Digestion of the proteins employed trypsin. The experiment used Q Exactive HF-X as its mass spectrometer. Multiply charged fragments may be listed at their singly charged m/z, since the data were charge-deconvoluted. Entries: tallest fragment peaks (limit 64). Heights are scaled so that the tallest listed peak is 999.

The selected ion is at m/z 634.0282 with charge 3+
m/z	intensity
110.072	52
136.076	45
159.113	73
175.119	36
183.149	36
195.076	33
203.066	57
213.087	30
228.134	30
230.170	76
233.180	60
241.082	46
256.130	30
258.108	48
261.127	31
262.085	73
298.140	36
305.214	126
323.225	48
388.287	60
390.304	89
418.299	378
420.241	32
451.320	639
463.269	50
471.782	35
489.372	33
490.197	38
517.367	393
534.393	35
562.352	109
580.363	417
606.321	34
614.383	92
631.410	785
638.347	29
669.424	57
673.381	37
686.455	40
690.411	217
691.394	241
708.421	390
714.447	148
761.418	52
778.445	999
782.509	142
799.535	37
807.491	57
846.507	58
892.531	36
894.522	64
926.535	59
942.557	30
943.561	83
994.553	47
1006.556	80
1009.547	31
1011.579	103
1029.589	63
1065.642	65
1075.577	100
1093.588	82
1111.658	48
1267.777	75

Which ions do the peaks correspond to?
451.320 y1 +K[+304.2071]; 580.363 y2 +E; 708.421 y3 +Q; 807.491 y4 +V; 894.522 y5 +S; 1009.547 y6 +D; 418.299 b1 +[+304.2071]-L; 517.367 b2 +V; 631.410 b3 +N; 778.445 b4 +M[+15.9949]; 1006.556 b6 +LD; 1093.588 b7 +S; 562.352 y2-H2O; 690.411 y3-H2O; 691.394 y3-NH3; 614.383 b3-NH3; 714.447 b4-CH4SO; 761.418 b4-NH3; 942.557 b6-CH4SO; 1029.589 b7-CH4SO; 1075.577 b7-H2O; 390.304 a1; 489.372 a2; 203.066 internal-DS; 228.134 internal-VQ; 258.108 internal-QE; 261.127 internal-M[+15.9949]L; 262.085 internal-NM[+15.9949]; 490.197 internal-NM[+15.9949]LD; 305.214 cleaved tag

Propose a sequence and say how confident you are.
[+304.2071]-LVNM[+15.9949]LDSVQEK[+304.2071] [0.99]

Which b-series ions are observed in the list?
b1, b2, b3, b4, b6 and b7.

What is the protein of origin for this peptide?
Caveolae-associated protein 2 (CAVIN2, A0A9F2N561), residues 67 to 77.

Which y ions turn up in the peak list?
y1, y2, y3, y4, y5 and y6.